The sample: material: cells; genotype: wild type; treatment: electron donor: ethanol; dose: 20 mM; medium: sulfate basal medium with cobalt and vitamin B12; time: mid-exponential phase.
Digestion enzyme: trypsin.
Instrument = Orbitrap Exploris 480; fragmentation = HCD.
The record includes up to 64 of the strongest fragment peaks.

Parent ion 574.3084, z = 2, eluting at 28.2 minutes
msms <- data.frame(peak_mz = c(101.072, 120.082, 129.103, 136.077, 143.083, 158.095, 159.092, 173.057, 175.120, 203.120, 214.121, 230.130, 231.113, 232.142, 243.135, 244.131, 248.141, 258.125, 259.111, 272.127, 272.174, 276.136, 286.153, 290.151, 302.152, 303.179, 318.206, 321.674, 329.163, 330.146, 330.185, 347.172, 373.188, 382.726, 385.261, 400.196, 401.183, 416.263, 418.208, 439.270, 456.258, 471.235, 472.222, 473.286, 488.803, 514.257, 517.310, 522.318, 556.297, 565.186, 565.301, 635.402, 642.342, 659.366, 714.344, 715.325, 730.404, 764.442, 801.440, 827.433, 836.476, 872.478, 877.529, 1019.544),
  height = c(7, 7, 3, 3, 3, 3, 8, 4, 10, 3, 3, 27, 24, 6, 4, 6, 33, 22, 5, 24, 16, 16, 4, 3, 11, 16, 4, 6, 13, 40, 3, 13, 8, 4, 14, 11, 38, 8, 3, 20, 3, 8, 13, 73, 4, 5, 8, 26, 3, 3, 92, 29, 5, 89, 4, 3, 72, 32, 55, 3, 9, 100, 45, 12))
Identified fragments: 175.120 (y1 +R), 232.142 (y2 +G), 303.179 (y3 +A), 416.263 (y4 +I), 473.286 (y5 +G), 659.366 (y6 +W), 330.185 (y6 2+), 730.404 (y7 +A), 801.440 (y8 +A), 872.478 (y9 +A), 1019.544 (y10 +F), 276.136 (b2 +QF), 347.172 (b3 +A), 418.208 (b4 +A), 158.095 (y1-NH3), 286.153 (y3-NH3), 456.258 (y5-NH3), 642.342 (y6-NH3), 321.674 (y6-NH3 2+), 258.125 (b2-H2O), 259.111 (b2-NH3), 329.163 (b3-H2O), 330.146 (b3-NH3), 400.196 (b4-H2O), 401.183 (b4-NH3), 471.235 (b5-H2O), 472.222 (b5-NH3), 714.344 (b7-H2O), 715.325 (b7-NH3), 827.433 (b8-H2O), 101.072 (a1), 248.141 (a2), 565.301 (p-H2O 2+), 143.083 (int. AA), 214.121 (int. AAA), 290.151 (int. FAA), 120.082 (F immonium), 159.092 (W immonium)
Suggested sequence: QFAAAWGIAGR, probability 0.99
PTMs: none | Chemical formula: C53H78N16O13 | Precursor mass error: +7.7 ppm | Share of listed intensity explained: 71% | Cleavages seen: 10 of 10 | Precursor neutral mass: 1146.602 Da | Order taken from the database: none
Looks chimeric with: DGVLELHLPR, 2+, precursor 574.83. Ions: 173.057 (b2), 272.127 (b3), 272.174 (y2), 385.261 (y3), 514.257 (b5), 522.318 (y4), 635.402 (y5), 764.442 (y6), 877.529 (y7)